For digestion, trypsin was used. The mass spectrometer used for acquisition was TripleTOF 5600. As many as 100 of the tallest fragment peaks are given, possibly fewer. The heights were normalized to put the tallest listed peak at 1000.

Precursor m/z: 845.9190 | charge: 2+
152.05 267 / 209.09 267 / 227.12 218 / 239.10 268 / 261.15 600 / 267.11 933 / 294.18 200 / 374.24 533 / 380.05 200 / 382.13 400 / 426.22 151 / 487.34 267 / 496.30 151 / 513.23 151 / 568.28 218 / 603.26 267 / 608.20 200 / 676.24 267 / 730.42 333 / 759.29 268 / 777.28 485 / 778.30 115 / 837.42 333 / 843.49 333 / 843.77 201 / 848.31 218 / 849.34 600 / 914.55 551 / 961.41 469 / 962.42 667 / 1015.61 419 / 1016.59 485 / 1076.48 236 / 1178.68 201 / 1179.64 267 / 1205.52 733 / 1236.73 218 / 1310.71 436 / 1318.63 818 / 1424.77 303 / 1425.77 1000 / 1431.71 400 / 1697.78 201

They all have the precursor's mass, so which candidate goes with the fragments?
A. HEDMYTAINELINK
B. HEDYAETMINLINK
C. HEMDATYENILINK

HEDMYTAINELINK, option A.

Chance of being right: 99%
Peaks accounted for: b2 at 267.11, y2 at 261.15, y3 at 374.24, b6 at 777.28, b8 at 961.41, b3 at 382.13, y7 at 843.49, b5 at 676.24, b7 at 848.31